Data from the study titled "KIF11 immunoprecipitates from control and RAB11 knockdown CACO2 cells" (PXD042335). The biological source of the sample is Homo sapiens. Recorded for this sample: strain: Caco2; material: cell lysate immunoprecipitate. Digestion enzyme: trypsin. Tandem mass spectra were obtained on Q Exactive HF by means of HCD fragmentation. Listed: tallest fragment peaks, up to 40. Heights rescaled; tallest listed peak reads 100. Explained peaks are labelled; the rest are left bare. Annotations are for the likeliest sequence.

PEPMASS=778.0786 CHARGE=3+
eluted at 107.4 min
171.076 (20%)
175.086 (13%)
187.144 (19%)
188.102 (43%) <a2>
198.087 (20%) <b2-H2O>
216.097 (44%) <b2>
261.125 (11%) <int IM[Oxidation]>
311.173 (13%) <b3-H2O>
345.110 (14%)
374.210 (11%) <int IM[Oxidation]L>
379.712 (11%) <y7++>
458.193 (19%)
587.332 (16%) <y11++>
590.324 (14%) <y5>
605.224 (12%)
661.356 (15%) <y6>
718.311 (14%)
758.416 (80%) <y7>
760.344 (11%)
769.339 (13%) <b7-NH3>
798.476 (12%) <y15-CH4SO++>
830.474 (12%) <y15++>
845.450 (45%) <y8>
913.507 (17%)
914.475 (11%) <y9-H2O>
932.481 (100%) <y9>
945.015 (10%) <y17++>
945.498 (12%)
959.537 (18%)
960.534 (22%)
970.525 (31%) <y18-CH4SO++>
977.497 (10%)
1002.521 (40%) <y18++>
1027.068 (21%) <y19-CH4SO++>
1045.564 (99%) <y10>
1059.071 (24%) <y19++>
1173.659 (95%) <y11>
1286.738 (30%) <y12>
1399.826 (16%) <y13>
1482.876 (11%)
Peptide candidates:
#1 NTLDNDIM[Oxidation]LIKLSSPATLNSR, 0.99
PTMs: oxidation on M8
Formula: C98H170N28O35S
Monoisotopic mass: 2331.2104 Da
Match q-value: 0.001
Taxon: Sus scrofa
Neutral mass: 2331.214 Da
Specificity: one end was not made by the enzyme
Stretches of unproven order: N1-T2, N5-D6, I7-M8, T17-R21